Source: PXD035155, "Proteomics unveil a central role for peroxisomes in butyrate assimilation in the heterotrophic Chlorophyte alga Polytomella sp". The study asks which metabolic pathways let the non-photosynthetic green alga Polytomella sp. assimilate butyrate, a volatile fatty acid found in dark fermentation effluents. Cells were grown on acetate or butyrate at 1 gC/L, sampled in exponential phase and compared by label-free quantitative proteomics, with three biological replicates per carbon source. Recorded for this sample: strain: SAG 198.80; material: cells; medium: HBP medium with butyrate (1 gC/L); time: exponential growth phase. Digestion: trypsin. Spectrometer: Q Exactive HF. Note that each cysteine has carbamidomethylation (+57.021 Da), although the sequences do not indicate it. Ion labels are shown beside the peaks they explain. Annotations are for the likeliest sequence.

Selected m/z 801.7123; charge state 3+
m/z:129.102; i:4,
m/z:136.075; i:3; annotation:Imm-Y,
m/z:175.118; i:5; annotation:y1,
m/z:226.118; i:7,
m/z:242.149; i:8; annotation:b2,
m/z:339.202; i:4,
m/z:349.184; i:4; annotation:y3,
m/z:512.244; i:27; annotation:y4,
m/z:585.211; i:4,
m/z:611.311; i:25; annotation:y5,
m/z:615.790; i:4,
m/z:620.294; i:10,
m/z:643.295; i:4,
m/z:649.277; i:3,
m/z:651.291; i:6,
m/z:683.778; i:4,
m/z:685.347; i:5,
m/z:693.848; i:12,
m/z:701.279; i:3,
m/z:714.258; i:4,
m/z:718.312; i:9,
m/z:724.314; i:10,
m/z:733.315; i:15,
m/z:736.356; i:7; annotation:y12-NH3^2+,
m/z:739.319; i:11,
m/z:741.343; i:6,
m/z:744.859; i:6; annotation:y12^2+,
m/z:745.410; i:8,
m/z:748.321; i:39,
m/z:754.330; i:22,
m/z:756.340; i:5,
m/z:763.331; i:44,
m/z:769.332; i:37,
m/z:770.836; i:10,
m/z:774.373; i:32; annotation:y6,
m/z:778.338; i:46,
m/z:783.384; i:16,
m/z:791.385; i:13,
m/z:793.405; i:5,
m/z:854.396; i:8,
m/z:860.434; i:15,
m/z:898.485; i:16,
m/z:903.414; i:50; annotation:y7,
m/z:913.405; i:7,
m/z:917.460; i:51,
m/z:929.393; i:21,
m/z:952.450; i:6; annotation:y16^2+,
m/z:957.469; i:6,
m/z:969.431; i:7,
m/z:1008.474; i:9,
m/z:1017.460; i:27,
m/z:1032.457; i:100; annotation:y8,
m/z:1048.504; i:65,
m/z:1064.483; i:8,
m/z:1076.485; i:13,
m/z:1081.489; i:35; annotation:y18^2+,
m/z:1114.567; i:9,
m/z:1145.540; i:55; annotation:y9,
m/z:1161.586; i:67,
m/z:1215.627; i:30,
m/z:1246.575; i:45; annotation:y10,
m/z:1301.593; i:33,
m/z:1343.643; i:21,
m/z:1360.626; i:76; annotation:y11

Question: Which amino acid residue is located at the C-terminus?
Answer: R = arginine.

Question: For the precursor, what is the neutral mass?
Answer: Mass (neutral) 2402.115 Da, computed as (m/z − 1.00728) × 3.

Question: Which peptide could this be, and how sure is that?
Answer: LQEETNEAKNTLEEYVYSSR
Assignment confidence: very high
Competing matches: none in contention

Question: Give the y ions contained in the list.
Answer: y1, y3, y4, y5, y6, y7, y8, y9, y10, y11, y12, y16 and y18.

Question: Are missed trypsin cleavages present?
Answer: The number of missed sites is 1: after K9.

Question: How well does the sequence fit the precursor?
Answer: The error is -3.6 ppm relative to the theoretical m/z of 801.7152.

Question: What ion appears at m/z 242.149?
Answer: The m/z 242.149 peak is b2, meaning the first 2 residues (LQ), charge 1+.